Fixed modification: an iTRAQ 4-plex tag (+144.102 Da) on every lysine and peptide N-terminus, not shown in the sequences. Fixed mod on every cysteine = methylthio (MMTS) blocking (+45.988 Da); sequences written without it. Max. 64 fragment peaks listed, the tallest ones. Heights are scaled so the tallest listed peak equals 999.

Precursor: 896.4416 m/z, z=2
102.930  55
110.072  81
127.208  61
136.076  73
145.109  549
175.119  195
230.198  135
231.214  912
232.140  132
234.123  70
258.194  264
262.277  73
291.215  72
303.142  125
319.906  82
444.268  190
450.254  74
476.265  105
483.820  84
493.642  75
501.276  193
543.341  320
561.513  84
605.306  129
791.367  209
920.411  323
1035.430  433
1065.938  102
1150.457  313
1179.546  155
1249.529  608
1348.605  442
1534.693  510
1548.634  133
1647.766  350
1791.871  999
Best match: LWVVDDEGEEGMLR - almost certain
Modified residues: only the fixed ones
Monoisotopic mass: 1790.8631 Da
Precursor mass error: +3.1 ppm
Bonds covered: 10 of 13
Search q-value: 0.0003
Observed mass: 1790.869 Da
Order not fixed by the main ion series: G8-E9, G11-L13
Peak assignments:
- y1 +R, 175.119
- y4 +GML, 476.265
- y5 +E, 605.306
- y7 +GE, 791.367
- y8 +E, 920.411
- y9 +D, 1035.430
- y10 +D, 1150.457
- y11 +V, 1249.529
- y12 +V, 1348.605
- y13 +W, 1534.693
- b1 +L, 258.194
- b2 +W, 444.268
- b3 +V, 543.341
- a1, 230.198
- prec, 1791.871
- whole tag, 145.109

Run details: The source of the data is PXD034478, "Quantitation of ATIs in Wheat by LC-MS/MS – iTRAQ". Organisms in this study: Triticum aestivum and Triticum turgidum subsp. durum. Conditions of this sample: material: wholemeal flour (grain); extract: total extractable protein (50% 1-propanol, Tris-HCl, DTT), tryptic peptides; itraq mix: control cultivar (114, 116) and ATI-silenced line (115, 117). Digest: trypsin. For these measurements the instrument was Q Exactive HF.